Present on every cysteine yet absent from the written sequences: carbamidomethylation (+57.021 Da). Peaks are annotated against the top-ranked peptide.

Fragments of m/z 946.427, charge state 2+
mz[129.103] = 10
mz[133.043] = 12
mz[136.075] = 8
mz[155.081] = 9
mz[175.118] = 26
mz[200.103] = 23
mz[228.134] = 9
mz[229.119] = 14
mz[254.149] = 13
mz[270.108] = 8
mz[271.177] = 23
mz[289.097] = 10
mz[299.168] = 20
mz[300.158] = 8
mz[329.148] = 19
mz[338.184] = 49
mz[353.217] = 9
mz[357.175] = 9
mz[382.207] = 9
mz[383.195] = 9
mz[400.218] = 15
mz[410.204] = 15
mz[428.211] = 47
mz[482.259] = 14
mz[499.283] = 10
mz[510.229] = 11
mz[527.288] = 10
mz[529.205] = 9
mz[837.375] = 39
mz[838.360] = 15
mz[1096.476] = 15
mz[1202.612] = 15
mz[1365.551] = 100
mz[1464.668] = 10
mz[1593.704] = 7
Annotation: 175.118 is y1 +R, 338.184 is y2 +Y, 510.229 is y4 +GD, 837.375 is y7 +PTE, 1096.476 is y9 +CV, 1365.551 is y12 +PGD, 1464.668 is y13 +V, 1593.704 is y14 +E, 200.103 is b3 +AGA, 299.168 is b4 +V, 428.211 is b5 +E, 527.288 is b6 +V, 838.360 is y15-NH3^2, 410.204 is b5-H2O, 271.177 is a4, 400.218 is a5, 155.081 is internal-PG, 228.134 is internal-GAV, 229.119 is internal-VE, 254.149 is internal-VPG, 270.108 is internal-PGD, 300.158 is internal-AVE, 357.175 is internal-GAVE, 383.195 is internal-EVPG, 529.205 is internal-PGDCV, 133.043 is Imm-C(cam), 136.075 is Imm-Y
Possible sequences:
#1 AGAVEVPGDCVPTEGDYR	secure, 99%
Mods: only the fixed ones
Elemental formula: C79H122N22O30S
Share of listed intensity explained: 85%
Bond coverage: 9 of 17
Neutral mass: 1890.839 Da

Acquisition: Material from Rattus norvegicus was analysed. The protease used was trypsin. Mass spectrometer: Q Exactive.